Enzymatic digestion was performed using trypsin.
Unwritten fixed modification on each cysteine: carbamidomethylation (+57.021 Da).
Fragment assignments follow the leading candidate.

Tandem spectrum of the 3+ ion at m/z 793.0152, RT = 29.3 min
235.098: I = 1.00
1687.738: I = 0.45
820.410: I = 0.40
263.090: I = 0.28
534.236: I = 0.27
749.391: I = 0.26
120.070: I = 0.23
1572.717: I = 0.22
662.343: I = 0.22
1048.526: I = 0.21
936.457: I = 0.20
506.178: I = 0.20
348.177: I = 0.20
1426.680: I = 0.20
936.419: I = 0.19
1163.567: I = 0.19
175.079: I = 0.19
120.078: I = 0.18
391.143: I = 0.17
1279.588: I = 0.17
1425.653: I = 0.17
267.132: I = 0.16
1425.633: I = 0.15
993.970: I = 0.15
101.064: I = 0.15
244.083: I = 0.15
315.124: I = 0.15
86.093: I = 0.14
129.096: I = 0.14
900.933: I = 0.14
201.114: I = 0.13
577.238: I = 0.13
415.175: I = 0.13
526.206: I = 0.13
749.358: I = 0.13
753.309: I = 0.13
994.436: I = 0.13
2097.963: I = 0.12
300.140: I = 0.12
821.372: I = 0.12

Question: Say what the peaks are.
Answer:
* 662.343 = y6
* 749.391 = y7 +S
* 820.410 = y8 +A
* 1048.526 = y10 +LD
* 1163.567 = y11 +D
* 1425.653 = y13 +FD
* 1572.717 = y14 +F
* 1687.738 = y15 +D
* 900.933 = y16++ +L
* 936.419 = y17++ +A
* 993.970 = y18++ +D
* 2097.963 = y19-NH3
* 120.078 = imm F

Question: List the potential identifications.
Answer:
1. DFQDALDFFDDLDASKGENSK, 0.99

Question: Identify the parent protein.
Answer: DUF262 domain-containing protein (DD776_00050, A0A496JG95, Helicobacter pylori), residues 140 to 160.

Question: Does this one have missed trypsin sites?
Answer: Missed after K16; count 1.

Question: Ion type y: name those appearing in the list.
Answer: y6, y7, y8, y10, y11, y13, y14, y15, y16, y17 and y18.

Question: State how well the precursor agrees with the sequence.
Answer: The m/z should be 793.0204 in theory, so the error is -6.6 ppm.